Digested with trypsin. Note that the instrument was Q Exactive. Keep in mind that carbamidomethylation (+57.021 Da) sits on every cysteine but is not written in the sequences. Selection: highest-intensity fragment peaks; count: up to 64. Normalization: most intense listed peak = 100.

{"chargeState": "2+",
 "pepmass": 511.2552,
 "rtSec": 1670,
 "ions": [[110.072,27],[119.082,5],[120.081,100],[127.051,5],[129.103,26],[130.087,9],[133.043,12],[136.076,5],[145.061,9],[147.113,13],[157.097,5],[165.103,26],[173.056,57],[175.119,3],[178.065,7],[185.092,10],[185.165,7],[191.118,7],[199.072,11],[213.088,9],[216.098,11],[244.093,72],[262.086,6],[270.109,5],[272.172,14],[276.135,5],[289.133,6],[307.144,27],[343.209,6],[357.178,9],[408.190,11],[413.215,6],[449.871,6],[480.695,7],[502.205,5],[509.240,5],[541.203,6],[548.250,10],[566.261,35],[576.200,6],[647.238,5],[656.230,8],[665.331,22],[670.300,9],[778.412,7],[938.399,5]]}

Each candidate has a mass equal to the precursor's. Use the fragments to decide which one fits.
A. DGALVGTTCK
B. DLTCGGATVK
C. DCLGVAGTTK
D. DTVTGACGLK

A, i.e. DGALVGTTCK. In terms of matched b and y ions, the counts are 10 for A, 1 for B, 1 for C and 1 for D.

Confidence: 99%
Matched peaks: 129.103 y1-H2O | 130.087 y1-NH3 | 133.043 imm C(cam) | 145.061 a2 | 147.113 y1 | 157.097 int VG | 173.056 b2 | 216.098 a3 | 244.093 b3 | 262.086 int TC | 289.133 y2-H2O | 307.144 y2 | 357.178 b4 | 408.190 y3 | 509.240 y4 | 548.250 y5-H2O | 566.261 y5 | 665.331 y6 | 778.412 y7